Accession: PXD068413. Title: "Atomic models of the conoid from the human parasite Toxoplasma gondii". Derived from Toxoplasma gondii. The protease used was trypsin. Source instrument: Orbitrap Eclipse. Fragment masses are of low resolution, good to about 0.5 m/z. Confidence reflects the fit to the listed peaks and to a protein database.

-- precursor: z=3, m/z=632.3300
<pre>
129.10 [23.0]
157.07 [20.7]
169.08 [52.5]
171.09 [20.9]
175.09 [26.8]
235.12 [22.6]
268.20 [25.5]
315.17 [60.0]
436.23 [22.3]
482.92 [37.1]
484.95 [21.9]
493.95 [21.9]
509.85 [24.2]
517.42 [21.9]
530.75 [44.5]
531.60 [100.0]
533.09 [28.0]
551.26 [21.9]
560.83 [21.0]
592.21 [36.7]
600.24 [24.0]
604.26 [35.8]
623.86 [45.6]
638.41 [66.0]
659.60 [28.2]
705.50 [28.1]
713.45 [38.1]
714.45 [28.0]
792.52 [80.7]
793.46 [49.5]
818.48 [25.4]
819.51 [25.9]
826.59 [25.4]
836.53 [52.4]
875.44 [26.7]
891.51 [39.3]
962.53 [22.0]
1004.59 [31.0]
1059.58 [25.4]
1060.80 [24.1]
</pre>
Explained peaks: 315.17 -> y3 +PAK; 517.42 -> y5 +TT; 604.26 -> y6 +S; 705.50 -> y7 +T; 792.52 -> y8 +S; 891.51 -> y9 +V; 962.53 -> y10 +A; 1059.58 -> y11 +P; 530.75 -> y11 2+; 713.45 -> y15 2+; 638.41 -> b7; 836.53 -> b9 +PT; 1004.59 -> b11 +PA; 129.10 -> y1-H2O; 268.20 -> b3-H2O; 818.48 -> b9-H2O; 819.51 -> b9-NH3; 493.95 -> b11-H2O 2+; 793.46 -> y8 M+1
Top hit: SPTPSPAPTPAVSTSTTPAK (prob. 99%)
Elemental formula: C82H135N21O30
Monoisotopic mass: 1893.9684 Da
Intensity explained: 52%
Bond coverage: 10 of 19
Protein match: Rhoptry neck protein RON1 (RON1, A0A125YHF5)